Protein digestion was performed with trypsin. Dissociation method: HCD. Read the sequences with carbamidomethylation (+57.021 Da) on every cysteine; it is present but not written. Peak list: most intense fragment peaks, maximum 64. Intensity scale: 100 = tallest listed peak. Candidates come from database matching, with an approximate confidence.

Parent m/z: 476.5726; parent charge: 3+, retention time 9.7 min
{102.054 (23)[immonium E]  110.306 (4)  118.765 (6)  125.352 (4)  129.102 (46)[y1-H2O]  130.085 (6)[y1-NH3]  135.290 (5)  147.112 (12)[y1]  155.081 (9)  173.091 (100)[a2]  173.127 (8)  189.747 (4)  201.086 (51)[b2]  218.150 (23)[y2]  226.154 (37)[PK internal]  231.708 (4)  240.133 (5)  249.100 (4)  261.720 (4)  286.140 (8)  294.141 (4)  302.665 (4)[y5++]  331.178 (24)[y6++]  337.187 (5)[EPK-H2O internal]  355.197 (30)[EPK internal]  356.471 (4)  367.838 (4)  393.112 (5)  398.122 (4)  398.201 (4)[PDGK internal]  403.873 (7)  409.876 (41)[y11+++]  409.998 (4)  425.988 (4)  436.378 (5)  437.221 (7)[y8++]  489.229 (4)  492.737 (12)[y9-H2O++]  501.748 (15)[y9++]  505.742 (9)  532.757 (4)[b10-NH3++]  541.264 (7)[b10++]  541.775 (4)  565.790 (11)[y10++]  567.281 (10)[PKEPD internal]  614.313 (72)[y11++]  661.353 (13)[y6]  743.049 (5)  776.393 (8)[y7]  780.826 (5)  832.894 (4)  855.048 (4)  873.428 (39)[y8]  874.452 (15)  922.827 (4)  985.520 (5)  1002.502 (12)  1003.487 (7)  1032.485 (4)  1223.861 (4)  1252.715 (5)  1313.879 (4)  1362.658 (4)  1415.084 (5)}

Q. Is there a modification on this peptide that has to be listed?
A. No.

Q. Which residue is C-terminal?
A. K = lysine.

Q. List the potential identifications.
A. AEPKEPDGKEEAK
ID confidence: 0.99